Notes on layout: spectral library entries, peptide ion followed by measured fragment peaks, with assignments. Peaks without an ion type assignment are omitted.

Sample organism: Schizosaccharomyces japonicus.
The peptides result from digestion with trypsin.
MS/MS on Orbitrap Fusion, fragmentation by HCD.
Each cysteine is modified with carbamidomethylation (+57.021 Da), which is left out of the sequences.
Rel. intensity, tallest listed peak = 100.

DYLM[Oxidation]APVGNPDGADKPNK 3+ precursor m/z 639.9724
654.831 Th / 100.0 [y13^2]; 690.349 Th / 90.7 [y14^2]; 941.469 Th / 49.0 [y9]; 251.102 Th / 47.4 [a2]; 392.182 Th / 30.5 [b3]; 471.238 Th / 27.7 [y9^2]
646.322 Th / 26.2 [y13-NH3^2]; 763.872 Th / 25.8 [y15^2]; 1112.539 Th / 25.7 [y11]; 729.393 Th / 25.6 [y7]; 279.098 Th / 24.9 [b2]; 539.218 Th / 21.0 [b4]
610.250 Th / 17.5 [b5]; 820.914 Th / 17.0 [y16^2 iso1]; 358.210 Th / 16.1 [y3]; 486.306 Th / 13.6 [y4]; 844.423 Th / 12.4 [y8]; 820.412 Th / 12.1 [y16^2]
584.270 Th / 11.6 [int PDGADK]; 1055.495 Th / 10.0 [y10]; 1308.652 Th / 9.6 [y13]; 462.233 Th / 9.4 [y9-H2O^2]; 261.126 Th / 8.0 [int LM[Oxidation]]
Confidence: 99%

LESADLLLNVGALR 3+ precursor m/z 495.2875
416.265 Th / 100.0 [y4]; 629.375 Th / 84.4 [y6]; 515.334 Th / 37.4 [y5]; 725.428 Th / 28.3 [y7-NH3]; 516.233 Th / 18.9 [b5]; 612.350 Th / 17.9 [y6-NH3]
498.221 Th / 14.7 [b5-H2O]; 611.308 Th / 14.1 [b6-H2O]; 215.140 Th / 9.8 [a2]; 387.190 Th / 8.8 [int SADL]; 274.105 Th / 7.9 [int SAD]; 243.136 Th / 7.5 [b2]
175.122 Th / 5.6 [y1]
Confidence: 99%